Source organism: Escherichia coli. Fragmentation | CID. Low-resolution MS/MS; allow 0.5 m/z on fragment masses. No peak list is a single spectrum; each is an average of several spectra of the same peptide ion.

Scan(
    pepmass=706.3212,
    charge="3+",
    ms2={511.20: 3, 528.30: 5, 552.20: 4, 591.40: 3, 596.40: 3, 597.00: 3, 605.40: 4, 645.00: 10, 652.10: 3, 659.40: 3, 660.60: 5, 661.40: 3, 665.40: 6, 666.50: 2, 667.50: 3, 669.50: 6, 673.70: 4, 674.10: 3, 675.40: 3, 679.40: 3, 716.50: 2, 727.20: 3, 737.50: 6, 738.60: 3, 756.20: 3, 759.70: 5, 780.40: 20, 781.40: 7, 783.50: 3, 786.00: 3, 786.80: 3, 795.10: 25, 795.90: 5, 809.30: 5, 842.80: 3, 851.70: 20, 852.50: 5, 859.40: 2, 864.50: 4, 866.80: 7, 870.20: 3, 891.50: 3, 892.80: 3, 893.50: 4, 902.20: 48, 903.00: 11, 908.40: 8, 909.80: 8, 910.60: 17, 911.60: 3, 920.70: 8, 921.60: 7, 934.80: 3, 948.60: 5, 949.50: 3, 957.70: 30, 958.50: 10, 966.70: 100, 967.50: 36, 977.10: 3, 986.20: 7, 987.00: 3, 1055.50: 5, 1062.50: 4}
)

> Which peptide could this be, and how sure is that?
1. GQETLDRFDFQDLM[Oxidation]EEK (secure, 99%)

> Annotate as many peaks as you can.
552.20 y_4, 665.40 y_5, 780.40 y_6, 908.40 y_7, 1055.50 y_8, 795.10 y_12(2+), 851.70 y_13(2+), 902.20 y_14(2+), 966.70 y_15(2+), 645.00 y_15(3+), 1062.50 b_9, 957.70 y_15-H2O(2+), 666.50 y_5 iso1, 781.40 y_6 iso1

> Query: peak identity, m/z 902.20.
m/z 902.20: y_14(2+), the last 14 residues (TLDRFDFQDLMEEK), charge 2+.

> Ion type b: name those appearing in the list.
b9.

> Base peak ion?
The peak at m/z 966.70 is y_15(2+): the last 15 residues (ETLDRFDFQDLMEEK), charge 2+.